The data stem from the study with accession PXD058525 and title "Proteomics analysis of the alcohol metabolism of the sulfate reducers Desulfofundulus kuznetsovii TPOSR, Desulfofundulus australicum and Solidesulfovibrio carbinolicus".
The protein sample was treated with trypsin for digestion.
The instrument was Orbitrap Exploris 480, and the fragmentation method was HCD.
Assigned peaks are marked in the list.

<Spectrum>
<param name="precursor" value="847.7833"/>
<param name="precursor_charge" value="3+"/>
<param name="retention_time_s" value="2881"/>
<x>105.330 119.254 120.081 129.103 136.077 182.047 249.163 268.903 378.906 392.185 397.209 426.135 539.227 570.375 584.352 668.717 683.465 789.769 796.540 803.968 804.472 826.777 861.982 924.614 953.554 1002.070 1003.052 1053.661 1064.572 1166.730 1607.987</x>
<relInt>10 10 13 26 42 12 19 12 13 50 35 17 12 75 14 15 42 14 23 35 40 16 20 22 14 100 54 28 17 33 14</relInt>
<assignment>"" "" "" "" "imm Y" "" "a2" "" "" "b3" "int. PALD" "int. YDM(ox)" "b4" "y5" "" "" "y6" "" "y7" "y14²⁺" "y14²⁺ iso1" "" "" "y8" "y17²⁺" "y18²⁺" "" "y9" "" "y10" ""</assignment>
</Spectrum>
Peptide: LYDM(ox)PALDPDEVLEQILPVAKR
Assignment confidence: probable, 90%
Alternatives: none
PTMs: oxidation on M4
Molecular formula: C114H185N27O36S
Calculated monoisotopic mass: 2540.3196 Da
Precursor mass error: +3.3 ppm
Explained intensity: 69%
Bonds covered: 10 of 21
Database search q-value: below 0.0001
Protein: Adenylosuccinate synthetase (purA, A0A4P6HPE7)
Position in protein: 188-209
Order not fixed by the main ion series: L1-D3, A6-D8, P9-V12, P18-R22